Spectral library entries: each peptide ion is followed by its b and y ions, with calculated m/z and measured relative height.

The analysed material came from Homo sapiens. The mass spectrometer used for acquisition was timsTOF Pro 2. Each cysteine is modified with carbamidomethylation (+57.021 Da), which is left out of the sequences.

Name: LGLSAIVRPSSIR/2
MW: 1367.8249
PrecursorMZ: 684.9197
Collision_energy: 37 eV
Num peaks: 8
442.266 999 b5+
559.320 701 y5+
654.419 421 b7+
715.421 368 y6+
810.520 175 b8+
994.604 456 b10+
1085.643 771 y10+
1194.720 368 b12+

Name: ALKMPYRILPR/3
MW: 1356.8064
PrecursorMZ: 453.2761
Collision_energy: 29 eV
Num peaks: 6
385.256 443 y3+
457.782 961 y7++
498.340 670 y4+
523.302 999 y8++
587.350 936 y9++
643.892 632 y10++

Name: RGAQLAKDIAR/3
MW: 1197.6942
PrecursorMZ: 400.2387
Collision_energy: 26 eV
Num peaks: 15
246.156 173 y2+
285.167 119 b3+
337.203 226 y6++
359.240 999 y3+
413.226 855 b4+
420.738 288 b8++
474.267 563 y4+
477.280 189 b9++
512.799 173 b10++
526.310 263 b5+
597.347 230 b6+
602.362 308 y5+
673.399 341 y6+
786.483 99 y7+
840.469 136 b8+

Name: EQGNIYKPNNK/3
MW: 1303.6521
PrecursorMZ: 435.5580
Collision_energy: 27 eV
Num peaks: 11
261.156 184 y2+
300.677 32 y5++
375.199 74 y3+
382.208 36 y6++
429.173 71 b4+
438.751 145 y7++
472.251 999 y4+
524.283 346 y9++
579.781 142 b10++
600.346 129 y5+
763.410 217 y6+

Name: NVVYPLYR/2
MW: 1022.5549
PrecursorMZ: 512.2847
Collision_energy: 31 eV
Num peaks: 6
313.187 927 b3+
338.182 453 y2+
451.266 276 y3+
548.319 999 y4+
711.382 559 y5+
810.451 506 y6+

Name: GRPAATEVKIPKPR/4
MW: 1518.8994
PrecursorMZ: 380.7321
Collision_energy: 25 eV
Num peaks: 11
272.172 908 y2+
382.220 347 b4+
400.267 487 y3+
453.257 413 b5+
497.319 999 y4+
512.301 677 b10++
554.305 198 b6+
610.404 570 y5+
683.347 305 b7+
738.498 83 y6+
782.416 99 b8+

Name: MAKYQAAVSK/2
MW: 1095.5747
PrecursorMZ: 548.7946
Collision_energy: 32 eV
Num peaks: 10
203.085 908 b2+
333.213 999 y3+
404.250 690 y4+
475.287 381 y5+
603.346 836 y6+
764.376 381 b7+
766.409 654 y7+
894.504 381 y8+
950.476 872 b9+
965.541 381 y9+

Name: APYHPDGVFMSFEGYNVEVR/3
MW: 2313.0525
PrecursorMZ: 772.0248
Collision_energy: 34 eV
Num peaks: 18
235.113 999 b4++
403.230 486 y3+
502.298 810 y4+
556.772 783 y9++
558.253 351 b10++
601.769 540 b11++
616.341 540 y5+
675.303 648 b12++
739.824 783 b13++
779.405 959 y6+
836.426 688 y7+
837.389 729 b8+
965.469 661 y8+
984.457 594 b9+
1115.498 162 b10+
1199.569 338 y10+
1202.530 338 b11+
1349.598 324 b12+

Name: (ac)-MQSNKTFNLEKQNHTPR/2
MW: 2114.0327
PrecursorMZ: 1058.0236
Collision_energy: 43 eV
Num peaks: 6
510.278 333 y4+
631.287 319 b5+
752.380 652 y6+
880.475 999 y7+
1235.573 527 b10+
1605.769 361 b13+

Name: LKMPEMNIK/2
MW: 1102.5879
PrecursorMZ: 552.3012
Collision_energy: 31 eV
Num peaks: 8
242.186 696 b2+
373.227 575 b3+
374.240 605 y3+
505.280 999 y4+
634.323 530 y5+
731.376 757 y6+
844.406 182 b7+
862.416 620 y7+